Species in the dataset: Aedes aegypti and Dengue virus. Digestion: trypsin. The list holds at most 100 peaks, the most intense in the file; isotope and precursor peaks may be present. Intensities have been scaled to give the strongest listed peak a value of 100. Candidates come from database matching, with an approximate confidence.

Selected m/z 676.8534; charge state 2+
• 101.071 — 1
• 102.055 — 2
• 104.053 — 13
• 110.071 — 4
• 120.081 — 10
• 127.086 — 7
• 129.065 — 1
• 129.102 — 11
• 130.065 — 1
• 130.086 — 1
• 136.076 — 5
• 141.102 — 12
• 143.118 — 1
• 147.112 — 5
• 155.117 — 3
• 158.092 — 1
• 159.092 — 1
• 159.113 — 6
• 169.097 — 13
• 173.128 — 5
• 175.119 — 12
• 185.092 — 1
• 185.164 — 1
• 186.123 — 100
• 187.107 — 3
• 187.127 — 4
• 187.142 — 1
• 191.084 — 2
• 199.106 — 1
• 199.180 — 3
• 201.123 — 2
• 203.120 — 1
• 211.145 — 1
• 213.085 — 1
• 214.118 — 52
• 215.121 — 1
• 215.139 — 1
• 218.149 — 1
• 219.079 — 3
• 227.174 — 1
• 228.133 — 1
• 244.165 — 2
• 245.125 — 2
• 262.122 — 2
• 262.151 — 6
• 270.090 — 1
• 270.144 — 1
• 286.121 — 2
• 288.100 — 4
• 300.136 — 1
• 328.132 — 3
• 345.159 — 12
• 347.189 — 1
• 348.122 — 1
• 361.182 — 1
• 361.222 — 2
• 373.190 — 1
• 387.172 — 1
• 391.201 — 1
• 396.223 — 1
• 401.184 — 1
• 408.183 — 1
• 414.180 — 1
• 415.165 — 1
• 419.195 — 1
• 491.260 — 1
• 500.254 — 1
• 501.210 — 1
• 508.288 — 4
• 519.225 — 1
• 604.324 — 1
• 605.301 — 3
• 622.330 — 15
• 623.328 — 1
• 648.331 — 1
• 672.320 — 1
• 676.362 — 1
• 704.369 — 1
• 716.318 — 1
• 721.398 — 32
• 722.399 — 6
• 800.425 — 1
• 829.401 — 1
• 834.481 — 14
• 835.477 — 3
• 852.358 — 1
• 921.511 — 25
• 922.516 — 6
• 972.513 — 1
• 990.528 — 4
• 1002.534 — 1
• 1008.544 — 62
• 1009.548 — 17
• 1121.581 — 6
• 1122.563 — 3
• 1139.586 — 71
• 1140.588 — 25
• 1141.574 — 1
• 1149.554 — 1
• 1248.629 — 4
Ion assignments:
m/z 104.053: immonium M
m/z 120.081: immonium F
m/z 158.092: y1-17
m/z 159.113: int. VS-28
m/z 169.097: int. VS-18
m/z 173.128: int. SI-28
m/z 175.119: y1
m/z 186.123: a2
m/z 187.107: int. VS
m/z 187.127: a2 13C
m/z 191.084: int. MS-28
m/z 201.123: int. SI
m/z 214.118: b2
m/z 215.121: b2 13C
m/z 219.079: int. MS
m/z 245.125: y2-17
m/z 262.151: y2
m/z 328.132: b3-17
m/z 345.159: b3
m/z 361.222: y3
m/z 414.180: b4-18
m/z 415.165: b4-17
m/z 419.195: int. MSSI
m/z 491.260: y4-17
m/z 501.210: b5-18
m/z 508.288: y4
m/z 519.225: b5
m/z 604.324: y5-18
m/z 605.301: y5-17
m/z 622.330: y5
m/z 623.328: y5 13C
m/z 704.369: y6-17
m/z 721.398: y6
m/z 722.399: y6 13C
m/z 834.481: y7
m/z 835.477: y7 13C
m/z 921.511: y8
m/z 922.516: y8 13C
m/z 990.528: y9-18
m/z 1008.544: y9
m/z 1009.548: y9 13C
m/z 1121.581: y10-18
m/z 1122.563: y10-17
m/z 1139.586: y10
m/z 1140.588: y10 13C
Match: NVMSSIVNFVSR (99%)
Calculated monoisotopic mass: 1351.6918 Da; Intensity explained: 84%; Bond coverage: 10 of 11